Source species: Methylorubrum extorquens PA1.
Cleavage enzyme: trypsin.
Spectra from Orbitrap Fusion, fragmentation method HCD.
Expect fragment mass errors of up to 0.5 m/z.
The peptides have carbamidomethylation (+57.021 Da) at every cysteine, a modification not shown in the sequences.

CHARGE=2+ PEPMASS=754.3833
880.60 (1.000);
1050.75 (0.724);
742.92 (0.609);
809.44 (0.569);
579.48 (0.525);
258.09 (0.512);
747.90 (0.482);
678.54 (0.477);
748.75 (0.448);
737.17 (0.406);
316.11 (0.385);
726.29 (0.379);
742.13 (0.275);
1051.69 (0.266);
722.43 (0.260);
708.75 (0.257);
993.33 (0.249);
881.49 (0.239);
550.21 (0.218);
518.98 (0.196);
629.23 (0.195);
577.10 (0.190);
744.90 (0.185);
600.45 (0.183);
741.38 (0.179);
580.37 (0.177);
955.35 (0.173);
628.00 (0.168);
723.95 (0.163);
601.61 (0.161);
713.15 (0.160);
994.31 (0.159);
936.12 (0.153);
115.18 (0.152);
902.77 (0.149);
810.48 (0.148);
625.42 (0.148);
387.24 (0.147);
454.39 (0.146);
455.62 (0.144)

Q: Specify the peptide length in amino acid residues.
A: A total of 15 residues.

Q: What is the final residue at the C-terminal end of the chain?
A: Arginine [R].

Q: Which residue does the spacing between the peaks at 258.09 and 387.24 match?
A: The interval measures 129.15 and matches glutamate (E), residue mass 129.04.

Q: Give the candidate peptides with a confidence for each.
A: AADEAGLAMVFTGVR
ID confidence: very high

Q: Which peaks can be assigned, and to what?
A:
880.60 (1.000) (y8);
1050.75 (0.724) (y10);
742.92 (0.609) (?);
809.44 (0.569) (y7);
579.48 (0.525) (y5);
258.09 (0.512) (b3);
747.90 (0.482) (?);
678.54 (0.477) (y6);
748.75 (0.448) (?);
737.17 (0.406) (?);
316.11 (0.385) (?);
726.29 (0.379) (?);
742.13 (0.275) (?);
1051.69 (0.266) (y10 isotope);
722.43 (0.260) (?);
708.75 (0.257) (?);
993.33 (0.249) (?);
881.49 (0.239) (y8 isotope);
550.21 (0.218) (?);
518.98 (0.196) (?);
629.23 (0.195) (?);
577.10 (0.190) (?);
744.90 (0.185) (?);
600.45 (0.183) (a7);
741.38 (0.179) (?);
580.37 (0.177) (y5 isotope);
955.35 (0.173) (?);
628.00 (0.168) (?);
723.95 (0.163) (?);
601.61 (0.161) (?);
713.15 (0.160) (?);
994.31 (0.159) (?);
936.12 (0.153) (?);
115.18 (0.152) (a2);
902.77 (0.149) (?);
810.48 (0.148) (y7 isotope);
625.42 (0.148) (?);
387.24 (0.147) (b4);
454.39 (0.146) (?);
455.62 (0.144) (?)